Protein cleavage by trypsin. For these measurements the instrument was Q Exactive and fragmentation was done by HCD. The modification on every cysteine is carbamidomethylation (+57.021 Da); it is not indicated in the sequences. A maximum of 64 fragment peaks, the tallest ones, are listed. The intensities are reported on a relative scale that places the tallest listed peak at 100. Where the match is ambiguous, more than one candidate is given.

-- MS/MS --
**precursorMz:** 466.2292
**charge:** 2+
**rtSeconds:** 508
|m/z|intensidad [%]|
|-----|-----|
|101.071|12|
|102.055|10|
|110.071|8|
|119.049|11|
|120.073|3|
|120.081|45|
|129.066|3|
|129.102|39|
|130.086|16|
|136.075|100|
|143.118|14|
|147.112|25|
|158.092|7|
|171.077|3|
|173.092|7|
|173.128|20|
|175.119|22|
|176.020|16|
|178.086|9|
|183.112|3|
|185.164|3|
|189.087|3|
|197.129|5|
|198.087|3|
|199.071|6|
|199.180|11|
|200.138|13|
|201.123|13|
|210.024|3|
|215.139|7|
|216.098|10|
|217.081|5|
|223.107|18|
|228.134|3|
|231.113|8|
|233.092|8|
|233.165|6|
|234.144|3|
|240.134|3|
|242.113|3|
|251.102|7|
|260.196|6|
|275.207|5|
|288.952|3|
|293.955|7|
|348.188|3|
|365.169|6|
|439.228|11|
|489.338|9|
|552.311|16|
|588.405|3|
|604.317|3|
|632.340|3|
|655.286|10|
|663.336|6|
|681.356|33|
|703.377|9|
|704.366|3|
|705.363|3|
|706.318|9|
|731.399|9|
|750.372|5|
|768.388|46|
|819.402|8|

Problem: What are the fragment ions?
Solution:
y1: 175.119
y3: 439.228
y4: 552.311
y5: 681.356
y6: 768.388
b2: 251.102
y1-17: 158.092
y6-18: 750.372
b2-18: 233.092
a2: 223.107
immonium E: 102.055
immonium Y: 136.075

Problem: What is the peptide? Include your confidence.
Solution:
* YSELTYR (secure, 98%)

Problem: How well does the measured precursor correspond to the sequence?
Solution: Against the calculated m/z of 466.2296, the error is -0.9 ppm.

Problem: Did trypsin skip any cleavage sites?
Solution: The peptide contains none.